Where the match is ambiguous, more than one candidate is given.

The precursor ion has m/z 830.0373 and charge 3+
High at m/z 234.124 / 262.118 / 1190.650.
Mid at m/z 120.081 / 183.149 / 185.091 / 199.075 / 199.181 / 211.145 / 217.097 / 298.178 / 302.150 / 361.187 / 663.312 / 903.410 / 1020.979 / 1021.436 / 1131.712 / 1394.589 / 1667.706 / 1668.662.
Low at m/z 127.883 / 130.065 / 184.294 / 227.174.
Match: NFVSPLYSDAMDDIQEHEYSK
Confidence: highly likely, 90%
PTMs: none
Chemical formula: C109H158N26O39S
Theoretical neutral mass: 2487.0900 Da
Share of listed intensity explained: 60%
Protein: Uncharacterized protein LOC113496173 isoform X2 (LOC113496173, A0A7E5VS39)
Residues: 134-154
Organism: Trichoplusia ni
Fragment matches: 234.124 -> a2 | 262.118 -> b2 | 361.187 -> b3 | 211.145 -> internal PL | 663.312 -> y5 | 183.149 -> internal PL-CO | 1667.706 -> y14 | 120.081 -> immonium F | 1394.589 -> y11 | 298.178 -> internal SPL | 185.091 -> internal SP

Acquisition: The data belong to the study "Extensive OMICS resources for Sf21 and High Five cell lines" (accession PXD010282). The study's record names Spodoptera frugiperda and Trichoplusia ni. Sample details: strain: High Five; material: cells; extract: tryptic peptides, high pH reversed-phase prefractionated; method: MaxQuant Andromeda peak list, HCD FTMS. The protein sample was treated with trypsin for digestion. Fragments with a clear isotope pattern were recalculated as singly charged ions.